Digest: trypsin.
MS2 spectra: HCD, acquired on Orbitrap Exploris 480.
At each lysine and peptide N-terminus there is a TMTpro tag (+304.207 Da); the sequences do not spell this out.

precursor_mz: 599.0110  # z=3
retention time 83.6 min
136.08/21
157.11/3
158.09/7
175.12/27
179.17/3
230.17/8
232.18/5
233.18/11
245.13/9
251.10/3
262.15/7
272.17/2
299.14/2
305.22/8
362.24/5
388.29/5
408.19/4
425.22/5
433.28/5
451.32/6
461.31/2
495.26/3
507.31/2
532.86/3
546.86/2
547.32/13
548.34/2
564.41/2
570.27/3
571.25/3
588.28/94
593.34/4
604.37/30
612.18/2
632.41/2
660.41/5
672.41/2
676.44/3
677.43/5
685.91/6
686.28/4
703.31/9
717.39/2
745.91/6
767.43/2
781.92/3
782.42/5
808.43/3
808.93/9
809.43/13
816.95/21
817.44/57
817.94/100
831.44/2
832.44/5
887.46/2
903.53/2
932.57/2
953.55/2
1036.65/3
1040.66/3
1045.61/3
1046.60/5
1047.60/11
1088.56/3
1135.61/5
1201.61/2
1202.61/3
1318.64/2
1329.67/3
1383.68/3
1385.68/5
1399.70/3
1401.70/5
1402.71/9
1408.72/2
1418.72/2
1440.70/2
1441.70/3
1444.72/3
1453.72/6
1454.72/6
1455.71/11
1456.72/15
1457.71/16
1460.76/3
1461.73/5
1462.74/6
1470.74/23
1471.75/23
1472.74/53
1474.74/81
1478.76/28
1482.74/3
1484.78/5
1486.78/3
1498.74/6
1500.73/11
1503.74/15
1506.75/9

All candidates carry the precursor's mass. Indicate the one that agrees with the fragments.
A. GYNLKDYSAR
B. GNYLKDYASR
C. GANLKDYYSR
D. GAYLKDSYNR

The answer is C. The b and y ions that match come to 3 for A, 5 for B, 15 for C and 5 for D.

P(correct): 99%
Ions assigned: y1 175.12; y2 262.15; y3 425.22; y4 588.28; y5 703.31; y6 1135.61; y9(2+) 717.39; b1 362.24; b2 433.28; b3 547.32; b4 660.41; b5(2+) 546.86; b6(2+) 604.37; b7(2+) 685.91; b8(2+) 767.43; y1-H2O 157.11; y1-NH3 158.09; y2-NH3 245.13; y3-NH3 408.19; y4-H2O 570.27; y4-NH3 571.25; y5-NH3 686.28; a4 632.41; p-NH3(3+) 593.34; Imm-Y 136.08; intact tag 305.22